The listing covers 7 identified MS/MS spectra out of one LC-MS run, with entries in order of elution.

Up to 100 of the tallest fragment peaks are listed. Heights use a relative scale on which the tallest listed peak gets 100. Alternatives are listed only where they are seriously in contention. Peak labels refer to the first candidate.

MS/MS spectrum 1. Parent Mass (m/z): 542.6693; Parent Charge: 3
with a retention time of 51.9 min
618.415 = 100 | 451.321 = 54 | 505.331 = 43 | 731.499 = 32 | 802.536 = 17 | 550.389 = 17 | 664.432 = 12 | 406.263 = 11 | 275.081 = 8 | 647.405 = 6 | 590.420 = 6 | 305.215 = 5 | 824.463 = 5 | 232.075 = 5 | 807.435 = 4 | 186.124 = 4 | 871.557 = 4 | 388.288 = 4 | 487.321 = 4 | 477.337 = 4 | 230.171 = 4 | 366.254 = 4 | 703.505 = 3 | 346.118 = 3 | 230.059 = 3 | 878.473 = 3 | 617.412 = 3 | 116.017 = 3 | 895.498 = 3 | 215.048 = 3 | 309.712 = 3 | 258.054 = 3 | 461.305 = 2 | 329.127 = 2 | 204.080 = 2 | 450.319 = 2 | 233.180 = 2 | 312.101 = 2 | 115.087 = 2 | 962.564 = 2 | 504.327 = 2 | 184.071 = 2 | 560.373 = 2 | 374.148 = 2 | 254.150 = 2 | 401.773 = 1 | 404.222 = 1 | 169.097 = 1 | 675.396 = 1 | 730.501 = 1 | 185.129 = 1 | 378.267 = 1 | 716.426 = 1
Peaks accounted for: 185.129 [int IA], 204.080 [int AC(cam)-CO], 232.075 [int AC(cam)], 275.081 [int C(cam)N], 305.215 [cleaved tag], 346.118 [int AC(cam)N], 374.148 [int C(cam)NV], 378.267 [a1], 404.222 [y4-NH3(2+)], 406.263 [b1], 451.321 [y1], 477.337 [a2], 487.321 [b2-H2O], 505.331 [b2], 550.389 [y2], 590.420 [a3], 618.415 [b3], 647.405 [y3-NH3], 664.432 [y3], 703.505 [a4], 731.499 [b4], 802.536 [b5], 807.435 [y4-NH3], 824.463 [y4], 878.473 [y5-NH3], 895.498 [y5], 962.564 [b6]
Top candidate: (tmtpro)-TVLIAC(cam)NVK(tmtpro)
Confidence in the match: 0.99
Lower-ranked matches: none
Bonds covered: 8 of 8; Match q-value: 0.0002; Species: Homo sapiens

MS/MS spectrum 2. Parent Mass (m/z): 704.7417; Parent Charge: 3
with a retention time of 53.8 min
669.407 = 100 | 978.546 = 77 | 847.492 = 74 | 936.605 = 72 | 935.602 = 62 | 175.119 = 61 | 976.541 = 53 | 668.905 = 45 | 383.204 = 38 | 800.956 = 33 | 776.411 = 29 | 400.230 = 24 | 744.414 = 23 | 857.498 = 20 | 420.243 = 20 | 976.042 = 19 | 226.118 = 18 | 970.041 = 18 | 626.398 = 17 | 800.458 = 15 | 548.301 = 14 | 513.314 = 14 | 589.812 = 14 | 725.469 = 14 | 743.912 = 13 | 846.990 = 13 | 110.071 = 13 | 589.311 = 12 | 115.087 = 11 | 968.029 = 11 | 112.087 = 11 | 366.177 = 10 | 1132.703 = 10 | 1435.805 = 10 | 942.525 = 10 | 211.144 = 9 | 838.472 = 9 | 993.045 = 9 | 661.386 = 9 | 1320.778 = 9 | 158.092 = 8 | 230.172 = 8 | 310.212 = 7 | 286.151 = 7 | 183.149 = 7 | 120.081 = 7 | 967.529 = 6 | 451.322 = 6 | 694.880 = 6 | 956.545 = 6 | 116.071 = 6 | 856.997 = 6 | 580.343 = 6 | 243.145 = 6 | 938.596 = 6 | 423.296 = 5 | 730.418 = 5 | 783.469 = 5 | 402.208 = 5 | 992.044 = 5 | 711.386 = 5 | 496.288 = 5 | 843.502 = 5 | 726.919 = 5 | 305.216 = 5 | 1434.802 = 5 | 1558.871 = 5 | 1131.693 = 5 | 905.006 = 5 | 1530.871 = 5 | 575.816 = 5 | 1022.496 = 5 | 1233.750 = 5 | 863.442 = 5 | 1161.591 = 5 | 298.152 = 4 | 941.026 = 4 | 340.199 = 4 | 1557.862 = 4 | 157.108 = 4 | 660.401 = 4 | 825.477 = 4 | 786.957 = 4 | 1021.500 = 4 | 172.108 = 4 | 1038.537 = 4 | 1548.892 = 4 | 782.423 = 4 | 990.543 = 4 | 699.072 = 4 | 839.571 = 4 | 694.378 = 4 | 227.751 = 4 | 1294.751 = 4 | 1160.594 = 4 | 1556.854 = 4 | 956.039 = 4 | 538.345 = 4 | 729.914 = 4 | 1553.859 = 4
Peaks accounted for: 112.087 [imm R-NH3], 157.108 [y1-H2O], 158.092 [y1-NH3], 175.119 [y1], 286.151 [y2-NH3], 305.216 [cleaved tag], 310.212 [int PLV], 383.204 [y3-NH3], 400.230 [y3], 402.208 [int STGR], 420.243 [b1], 423.296 [int PLVI], 496.288 [y4-NH3], 513.314 [y4], 548.301 [b2], 589.311 [b8(2+)], 589.812 [b8(2+) M+1], 626.398 [y5], 661.386 [b3], 668.905 [y12(2+)], 694.378 [b10(2+)], 694.880 [b10(2+) M+1], 699.072 [precursor-NH3(3+)], 725.469 [y6], 743.912 [b11(2+)], 744.414 [b11(2+) M+1], 776.411 [b4], 800.458 [b12(2+)], 838.472 [y15-NH3(2+)], 846.990 [y15(2+)], 856.997 [b13(2+)], 863.442 [b5], 935.602 [y8], 936.605 [y8 M+1], 1131.693 [y10-NH3], 1160.594 [b8-NH3], 1161.591 [b8-NH3 M+1], 1434.802 [y13-NH3]
Top candidate: (tmtpro)-DQLDSTGRPLVILPQR
Confidence in the match: 0.99
Lower-ranked matches: none
Bonds covered: 11 of 15; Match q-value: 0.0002; Species: Homo sapiens

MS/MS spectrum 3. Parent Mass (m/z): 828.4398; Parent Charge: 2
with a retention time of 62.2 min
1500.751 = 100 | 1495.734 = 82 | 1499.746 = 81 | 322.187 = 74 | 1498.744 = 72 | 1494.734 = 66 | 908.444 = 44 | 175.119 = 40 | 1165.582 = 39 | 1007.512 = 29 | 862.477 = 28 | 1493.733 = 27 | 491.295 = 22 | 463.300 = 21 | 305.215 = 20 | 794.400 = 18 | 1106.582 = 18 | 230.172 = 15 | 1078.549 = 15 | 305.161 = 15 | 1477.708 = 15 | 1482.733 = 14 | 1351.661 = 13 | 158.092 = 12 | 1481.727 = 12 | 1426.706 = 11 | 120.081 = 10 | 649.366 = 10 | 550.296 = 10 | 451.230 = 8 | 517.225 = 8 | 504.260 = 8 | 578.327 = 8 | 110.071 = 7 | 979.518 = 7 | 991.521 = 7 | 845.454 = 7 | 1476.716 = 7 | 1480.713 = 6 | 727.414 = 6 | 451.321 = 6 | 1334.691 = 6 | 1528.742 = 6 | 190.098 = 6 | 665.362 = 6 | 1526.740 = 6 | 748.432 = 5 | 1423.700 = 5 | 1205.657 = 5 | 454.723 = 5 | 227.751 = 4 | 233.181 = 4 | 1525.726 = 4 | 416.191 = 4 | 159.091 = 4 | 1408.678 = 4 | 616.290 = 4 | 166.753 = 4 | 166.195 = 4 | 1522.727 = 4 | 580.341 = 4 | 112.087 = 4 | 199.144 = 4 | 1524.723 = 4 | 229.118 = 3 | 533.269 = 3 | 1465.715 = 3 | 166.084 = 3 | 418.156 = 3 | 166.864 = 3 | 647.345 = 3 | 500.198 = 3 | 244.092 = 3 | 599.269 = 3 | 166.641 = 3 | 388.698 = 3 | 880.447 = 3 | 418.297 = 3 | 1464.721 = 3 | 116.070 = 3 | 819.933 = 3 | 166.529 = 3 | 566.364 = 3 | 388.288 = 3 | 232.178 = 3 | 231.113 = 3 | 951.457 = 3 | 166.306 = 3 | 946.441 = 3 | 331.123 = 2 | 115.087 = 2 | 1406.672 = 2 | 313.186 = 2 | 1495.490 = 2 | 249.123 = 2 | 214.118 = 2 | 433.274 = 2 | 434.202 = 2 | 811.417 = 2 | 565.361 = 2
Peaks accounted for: 112.087 [imm R-NH3], 120.081 [imm F], 158.092 [y1-NH3], 159.091 [imm W], 175.119 [y1], 305.161 [y2-NH3], 305.215 [cleaved tag], 313.186 [int NVV], 322.187 [y2], 331.123 [int SEN], 418.156 [int SSEN], 434.202 [y3-NH3], 451.230 [y3], 463.300 [a1], 491.295 [b1], 533.269 [y4-NH3], 550.296 [y4], 578.327 [b2], 647.345 [b3-H2O], 649.366 [y5], 665.362 [b3], 748.432 [y6], 794.400 [b4], 819.933 [precursor-NH3(2+)], 845.454 [y7-NH3], 862.477 [y7], 880.447 [a5], 908.444 [b5], 979.518 [a6], 991.521 [y8], 1007.512 [b6], 1078.549 [y9], 1106.582 [b7], 1165.582 [y10], 1205.657 [b8], 1334.691 [b9], 1464.721 [b10-NH3], 1465.715 [b10-NH3 M+1]
Top candidate: (tmtpro)-WSSENVVVEFR
Confidence in the match: 0.99
Lower-ranked matches: none
Bonds covered: 10 of 10; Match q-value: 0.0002; Species: Homo sapiens

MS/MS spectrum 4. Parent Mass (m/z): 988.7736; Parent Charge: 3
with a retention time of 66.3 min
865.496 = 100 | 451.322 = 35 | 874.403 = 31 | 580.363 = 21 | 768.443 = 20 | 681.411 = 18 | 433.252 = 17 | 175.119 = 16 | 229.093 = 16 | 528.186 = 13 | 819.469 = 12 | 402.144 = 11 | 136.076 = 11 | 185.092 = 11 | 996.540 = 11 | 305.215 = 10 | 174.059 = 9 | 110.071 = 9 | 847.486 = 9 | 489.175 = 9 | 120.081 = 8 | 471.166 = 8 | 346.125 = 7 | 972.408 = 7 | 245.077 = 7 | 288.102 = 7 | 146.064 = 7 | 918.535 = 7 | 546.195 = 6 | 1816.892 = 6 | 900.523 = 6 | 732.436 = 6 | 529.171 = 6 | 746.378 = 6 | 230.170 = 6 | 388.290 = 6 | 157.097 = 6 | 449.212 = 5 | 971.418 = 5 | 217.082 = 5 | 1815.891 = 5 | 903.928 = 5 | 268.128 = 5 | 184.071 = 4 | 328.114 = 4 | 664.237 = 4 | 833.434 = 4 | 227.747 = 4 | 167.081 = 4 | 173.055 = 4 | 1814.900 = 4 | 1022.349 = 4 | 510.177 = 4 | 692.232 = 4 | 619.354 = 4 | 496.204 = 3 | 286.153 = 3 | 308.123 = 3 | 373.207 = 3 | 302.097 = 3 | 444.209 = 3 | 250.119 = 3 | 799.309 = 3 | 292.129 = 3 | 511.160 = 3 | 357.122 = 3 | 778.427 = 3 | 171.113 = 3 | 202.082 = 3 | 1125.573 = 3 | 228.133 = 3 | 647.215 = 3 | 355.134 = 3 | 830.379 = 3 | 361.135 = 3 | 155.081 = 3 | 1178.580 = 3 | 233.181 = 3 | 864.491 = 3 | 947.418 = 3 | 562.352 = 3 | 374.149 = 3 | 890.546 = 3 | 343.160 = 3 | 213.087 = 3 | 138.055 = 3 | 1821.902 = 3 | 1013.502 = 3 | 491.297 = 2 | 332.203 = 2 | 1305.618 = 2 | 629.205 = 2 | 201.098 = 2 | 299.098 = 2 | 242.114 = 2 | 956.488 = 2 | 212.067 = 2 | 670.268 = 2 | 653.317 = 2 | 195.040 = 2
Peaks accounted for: 136.076 [imm Y], 146.064 [a1], 157.097 [int PS-CO], 167.081 [int PS-H2O], 171.113 [int GL], 173.055 [int GD], 174.059 [b1], 184.071 [int NS-H2O], 185.092 [int PS], 201.098 [int NN-CO], 202.082 [int NS], 217.082 [int TD], 228.133 [int GLG], 229.093 [int NN], 245.077 [int DE], 288.102 [b2], 302.097 [int GDE], 305.215 [cleaved tag], 308.123 [int SGY], 328.114 [int DET-H2O], 332.203 [y3-H2O(2+)], 343.160 [int GLGD], 346.125 [int DET], 374.149 [a3], 402.144 [b3], 433.252 [y5(2+)], 451.322 [y1], 471.166 [b4-H2O], 489.175 [b4], 528.186 [b5-H2O], 529.171 [b5-NH3], 546.195 [b5], 562.352 [y2-H2O], 580.363 [y2], 681.411 [y3], 692.232 [b6-NH3], 768.443 [y4], 847.486 [y5-H2O], 865.496 [y5], 996.540 [y6], 1022.349 [b10-NH3], 1125.573 [y7]
Top candidate: (ac)-MNNSGYSDAGLGLGDETDEMPSTEK(tmtpro)
Confidence in the match: 0.99
Lower-ranked matches: none
Bonds covered: 12 of 24; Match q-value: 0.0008; Species: Homo sapiens

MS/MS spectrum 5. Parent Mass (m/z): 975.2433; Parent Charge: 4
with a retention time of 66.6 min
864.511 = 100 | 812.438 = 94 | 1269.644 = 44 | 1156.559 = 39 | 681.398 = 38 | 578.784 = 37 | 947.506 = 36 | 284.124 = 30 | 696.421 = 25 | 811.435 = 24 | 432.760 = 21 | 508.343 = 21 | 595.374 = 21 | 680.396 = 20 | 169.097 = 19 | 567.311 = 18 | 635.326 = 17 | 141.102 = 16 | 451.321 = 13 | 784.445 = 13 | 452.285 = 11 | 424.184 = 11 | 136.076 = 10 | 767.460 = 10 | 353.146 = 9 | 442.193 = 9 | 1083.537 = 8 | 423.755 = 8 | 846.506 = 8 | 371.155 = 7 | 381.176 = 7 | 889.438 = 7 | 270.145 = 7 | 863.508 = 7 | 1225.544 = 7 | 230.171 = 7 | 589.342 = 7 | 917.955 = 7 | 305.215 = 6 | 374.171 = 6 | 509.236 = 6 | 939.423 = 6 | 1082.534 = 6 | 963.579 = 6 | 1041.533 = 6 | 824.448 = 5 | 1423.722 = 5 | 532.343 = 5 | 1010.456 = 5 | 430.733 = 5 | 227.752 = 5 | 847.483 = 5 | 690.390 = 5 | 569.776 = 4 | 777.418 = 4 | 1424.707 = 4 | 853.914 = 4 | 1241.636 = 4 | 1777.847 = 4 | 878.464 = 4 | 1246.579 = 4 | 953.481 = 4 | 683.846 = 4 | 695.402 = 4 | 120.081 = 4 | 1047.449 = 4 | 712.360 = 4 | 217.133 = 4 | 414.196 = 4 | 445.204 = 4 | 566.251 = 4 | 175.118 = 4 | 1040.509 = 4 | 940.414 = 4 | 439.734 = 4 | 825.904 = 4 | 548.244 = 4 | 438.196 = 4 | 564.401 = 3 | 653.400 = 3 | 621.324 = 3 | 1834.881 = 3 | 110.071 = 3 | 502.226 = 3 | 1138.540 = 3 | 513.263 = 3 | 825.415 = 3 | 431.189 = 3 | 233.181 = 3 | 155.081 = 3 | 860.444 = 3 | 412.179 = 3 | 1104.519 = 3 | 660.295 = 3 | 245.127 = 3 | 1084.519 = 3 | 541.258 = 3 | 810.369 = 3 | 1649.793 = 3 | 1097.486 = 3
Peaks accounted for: 110.071 [imm H], 120.081 [imm F], 136.076 [imm Y], 141.102 [int PA-CO], 155.081 [int PG], 169.097 [int PA], 217.133 [int PF-CO], 245.127 [int PF], 270.145 [int PAT], 284.124 [int GPE], 305.215 [cleaved tag], 371.155 [int PADS], 374.171 [int PFE], 381.176 [int PGPE], 414.196 [int PATSG], 423.755 [y6-H2O(2+)], 430.733 [b5-H2O(2+)], 431.189 [int GPFE], 432.760 [y6(2+)], 438.196 [int PGPEG], 439.734 [b5(2+)], 442.193 [int PADSA], 451.321 [y1], 452.285 [b1], 508.343 [y2], 509.236 [int PGPEGA], 541.258 [int PADSAV], 569.776 [b7-H2O(2+)], 578.784 [b7(2+)], 589.342 [b2], 595.374 [y3], 635.326 [b8(2+)], 660.295 [int PFEASQ], 683.846 [b9(2+)], 690.390 [b3], 696.421 [y4], 712.360 [b10(2+)], 767.460 [y5], 777.418 [b4], 825.415 [b12(2+)], 846.506 [y6-H2O], 847.483 [y6-NH3], 853.914 [b13(2+)], 860.444 [b5-H2O], 864.511 [y6], 878.464 [b5], 889.438 [b14(2+)], 917.955 [b15(2+)], 963.579 [y7], 1041.533 [b6], 1104.519 [b18(2+)], 1138.540 [b7-H2O], 1156.559 [b7], 1269.644 [b8], 1423.722 [b10], 1649.793 [b12], 1777.847 [b14], 1834.881 [b15]
Top candidate: (tmtpro)-FHTSTYDLPGPEGAGPFEASQPADSAVPATSGK(tmtpro)
Confidence in the match: 0.99
Lower-ranked matches: none
Bonds covered: 22 of 32; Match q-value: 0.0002; Species: Homo sapiens

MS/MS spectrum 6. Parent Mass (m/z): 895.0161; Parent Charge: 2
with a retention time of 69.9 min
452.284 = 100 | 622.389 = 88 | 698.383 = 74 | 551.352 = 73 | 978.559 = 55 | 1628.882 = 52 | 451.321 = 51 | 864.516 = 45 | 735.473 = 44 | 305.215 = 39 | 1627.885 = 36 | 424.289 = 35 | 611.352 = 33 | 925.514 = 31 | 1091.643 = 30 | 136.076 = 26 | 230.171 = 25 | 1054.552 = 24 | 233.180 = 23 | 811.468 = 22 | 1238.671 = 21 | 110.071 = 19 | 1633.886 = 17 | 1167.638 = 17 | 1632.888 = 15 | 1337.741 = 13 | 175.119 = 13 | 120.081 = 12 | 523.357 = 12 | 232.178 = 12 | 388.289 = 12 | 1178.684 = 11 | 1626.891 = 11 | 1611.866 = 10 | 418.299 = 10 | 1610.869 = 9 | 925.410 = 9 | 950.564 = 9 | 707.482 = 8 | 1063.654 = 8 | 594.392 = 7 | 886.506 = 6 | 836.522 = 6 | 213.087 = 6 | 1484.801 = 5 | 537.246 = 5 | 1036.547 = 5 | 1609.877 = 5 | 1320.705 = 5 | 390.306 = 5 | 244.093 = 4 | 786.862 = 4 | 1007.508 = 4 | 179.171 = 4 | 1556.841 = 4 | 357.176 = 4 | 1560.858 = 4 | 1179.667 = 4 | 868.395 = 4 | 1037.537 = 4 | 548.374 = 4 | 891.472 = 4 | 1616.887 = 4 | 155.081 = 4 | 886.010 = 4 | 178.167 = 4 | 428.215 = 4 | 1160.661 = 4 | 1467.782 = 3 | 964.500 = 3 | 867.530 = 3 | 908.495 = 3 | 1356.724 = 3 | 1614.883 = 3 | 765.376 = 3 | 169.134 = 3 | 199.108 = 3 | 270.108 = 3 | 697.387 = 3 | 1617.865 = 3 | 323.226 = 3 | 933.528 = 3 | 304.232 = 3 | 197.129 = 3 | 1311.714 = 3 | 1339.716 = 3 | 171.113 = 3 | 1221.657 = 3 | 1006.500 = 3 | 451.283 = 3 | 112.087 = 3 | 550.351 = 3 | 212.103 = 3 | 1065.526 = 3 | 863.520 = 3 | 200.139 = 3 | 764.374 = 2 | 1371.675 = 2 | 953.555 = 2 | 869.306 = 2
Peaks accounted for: 120.081 [imm F], 171.113 [int VA], 244.093 [int EN], 305.215 [cleaved tag], 357.176 [int LEN], 424.289 [a1], 428.215 [int ALEN], 451.321 [y1], 452.284 [b1], 523.357 [a2], 551.352 [b2], 594.392 [a3], 611.352 [y2], 622.389 [b3], 698.383 [y3], 707.482 [a4], 735.473 [b4], 811.468 [y4], 836.522 [a5], 864.516 [b5], 886.010 [precursor-H2O(2+)], 886.506 [precursor-NH3(2+)], 925.514 [y5], 950.564 [a6], 978.559 [b6], 1036.547 [y6-H2O], 1054.552 [y6], 1063.654 [a7], 1091.643 [b7], 1160.661 [b8-H2O], 1167.638 [y7], 1178.684 [b8], 1221.657 [y8-NH3], 1238.671 [y8], 1320.705 [b9-H2O], 1337.741 [y9]
Top candidate: (tmtpro)-FVALENISC(cam)K(tmtpro)
Confidence in the match: 0.99
Lower-ranked matches: none
Bonds covered: 9 of 9; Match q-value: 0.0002; Species: Homo sapiens

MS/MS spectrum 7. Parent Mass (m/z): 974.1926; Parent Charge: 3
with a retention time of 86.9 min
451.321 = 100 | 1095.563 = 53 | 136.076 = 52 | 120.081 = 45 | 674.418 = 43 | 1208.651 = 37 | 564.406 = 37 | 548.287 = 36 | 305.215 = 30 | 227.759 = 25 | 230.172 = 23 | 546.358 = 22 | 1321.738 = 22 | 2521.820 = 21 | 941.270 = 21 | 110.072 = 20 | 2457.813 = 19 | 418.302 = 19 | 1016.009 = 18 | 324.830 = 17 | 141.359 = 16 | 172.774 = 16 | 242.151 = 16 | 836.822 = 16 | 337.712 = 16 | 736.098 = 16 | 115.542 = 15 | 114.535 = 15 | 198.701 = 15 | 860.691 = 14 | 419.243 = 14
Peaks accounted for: 120.081 [imm F], 136.076 [imm Y], 242.151 [int IQ], 305.215 [cleaved tag], 418.302 [b1], 451.321 [y1], 546.358 [b2], 564.406 [y2], 674.418 [b3], 1095.563 [b6], 1208.651 [b7], 1321.738 [b8]
Top candidate: (tmtpro)-LQQYEEIIQSTEEFENALK(tmtpro)
Confidence in the match: 0.90
Lower-ranked matches: none
Bonds covered: 8 of 18; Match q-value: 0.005; Species: Homo sapiens

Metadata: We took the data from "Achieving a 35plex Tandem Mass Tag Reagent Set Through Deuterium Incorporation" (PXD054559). In terms of species, the sample is from Homo sapiens. The sample: material: cells. The protease used was trypsin. Ion dissociation was performed by HCD.